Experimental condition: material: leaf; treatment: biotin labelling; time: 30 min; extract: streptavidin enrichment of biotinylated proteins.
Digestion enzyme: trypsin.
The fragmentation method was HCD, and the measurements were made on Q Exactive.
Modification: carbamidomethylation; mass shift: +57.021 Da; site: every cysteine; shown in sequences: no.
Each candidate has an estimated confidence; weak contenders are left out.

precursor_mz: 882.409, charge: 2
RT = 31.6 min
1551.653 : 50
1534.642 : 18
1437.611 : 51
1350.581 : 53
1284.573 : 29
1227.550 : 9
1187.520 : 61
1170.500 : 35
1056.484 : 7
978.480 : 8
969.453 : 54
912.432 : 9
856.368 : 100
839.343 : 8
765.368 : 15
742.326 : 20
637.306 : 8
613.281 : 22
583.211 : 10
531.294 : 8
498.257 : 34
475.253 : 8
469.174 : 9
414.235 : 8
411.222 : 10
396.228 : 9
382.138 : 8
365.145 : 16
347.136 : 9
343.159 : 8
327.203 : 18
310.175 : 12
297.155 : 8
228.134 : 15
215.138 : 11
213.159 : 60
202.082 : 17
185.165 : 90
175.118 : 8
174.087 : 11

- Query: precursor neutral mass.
  The expression (m/z − 1.00728) × 2 evaluates to 1762.803 Da.

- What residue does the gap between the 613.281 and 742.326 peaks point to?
  Subtraction gives 129.045, which matches the residue mass of glutamate (E) (129.043).

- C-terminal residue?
  K (lysine).

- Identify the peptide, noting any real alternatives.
  * VLNSYW(diox)INEDSTYK: very likely, 90%

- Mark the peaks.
  310.175 y2
411.222 y3
498.257 y4
613.281 y5
742.326 y6
856.368 y7
969.453 y8
1187.520 y9
1350.581 y10
1437.611 y11
1551.653 y12
213.159 b2
327.203 b3
414.235 b4
839.343 y7-17
1170.500 y9-17
1534.642 y12-17
396.228 b4-18
185.165 a2
174.087 int. NS-28
202.082 int. NS
228.134 int. LN
347.136 int. NSY-18
365.145 int. NSY
382.138 int. YW(diox)
469.174 int. SYW(diox)
583.211 int. NSYW(diox)